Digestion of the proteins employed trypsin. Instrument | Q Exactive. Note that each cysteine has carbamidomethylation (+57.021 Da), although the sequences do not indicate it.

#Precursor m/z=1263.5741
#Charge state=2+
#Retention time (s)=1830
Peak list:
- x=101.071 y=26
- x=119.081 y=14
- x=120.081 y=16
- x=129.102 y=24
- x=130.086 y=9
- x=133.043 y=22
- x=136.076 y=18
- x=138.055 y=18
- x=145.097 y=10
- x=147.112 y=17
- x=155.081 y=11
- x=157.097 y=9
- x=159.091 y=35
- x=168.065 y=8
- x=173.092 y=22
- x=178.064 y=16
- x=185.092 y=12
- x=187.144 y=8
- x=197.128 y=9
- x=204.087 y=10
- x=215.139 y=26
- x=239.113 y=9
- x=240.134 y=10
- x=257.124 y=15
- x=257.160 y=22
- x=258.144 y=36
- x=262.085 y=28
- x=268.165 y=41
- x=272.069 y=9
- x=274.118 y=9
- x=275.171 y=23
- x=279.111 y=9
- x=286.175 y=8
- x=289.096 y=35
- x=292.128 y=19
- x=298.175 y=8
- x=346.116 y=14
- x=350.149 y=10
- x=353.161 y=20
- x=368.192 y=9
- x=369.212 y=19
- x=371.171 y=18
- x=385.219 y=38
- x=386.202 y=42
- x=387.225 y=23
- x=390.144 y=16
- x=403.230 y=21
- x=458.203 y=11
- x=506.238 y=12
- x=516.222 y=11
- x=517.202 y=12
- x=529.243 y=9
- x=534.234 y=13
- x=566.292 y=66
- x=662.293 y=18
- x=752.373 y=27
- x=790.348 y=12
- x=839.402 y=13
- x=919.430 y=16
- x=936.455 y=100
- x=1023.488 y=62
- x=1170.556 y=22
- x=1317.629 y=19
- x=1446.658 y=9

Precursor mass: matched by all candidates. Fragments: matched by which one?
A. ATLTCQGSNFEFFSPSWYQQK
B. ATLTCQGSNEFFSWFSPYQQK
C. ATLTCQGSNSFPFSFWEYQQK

A, which is ATLTCQGSNFEFFSPSWYQQK. b and y ions matched: 14 for A, 9 for B and 7 for C.

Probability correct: 0.99
Peak identities: Imm-Q (101.07); Imm-F (120.08); y1-H2O (129.10); y1-NH3 (130.09); Imm-C(cam) (133.04); Imm-Y (136.08); a2 (145.10); y1 (147.11); b2-H2O (155.08); int(SP-CO) (157.10); Imm-W (159.09); b2 (173.09); int(SP) (185.09); int(TL-CO) (187.14); int(TL-H2O) (197.13); int(TL) (215.14); int(QQ) (257.12); y2-H2O (257.16); y2-NH3 (258.14); int(TC) (262.09); b3-H2O (268.17); int(SW) (274.12); y2 (275.17); b3 (286.18); int(CQ) (289.10); int(YQ) (292.13); int(CQG) (346.12); int(WY) (350.15); int(PSW-H2O) (353.16); b4-H2O (369.21); int(PSW) (371.17); y3-H2O (385.22); y3-NH3 (386.20); b4 (387.23); int(TCQ) (390.14); y3 (403.23); int(SPSW) (458.20); b5-H2O (529.24); int(PSWY) (534.23); y4 (566.29); int(PSWYQ) (662.29); y5 (752.37); int(PSWYQQ) (790.35); y6 (839.40); y7-NH3 (919.43); y7 (936.46); y8 (1023.49); y9 (1170.56); y10 (1317.63); y11 (1446.66)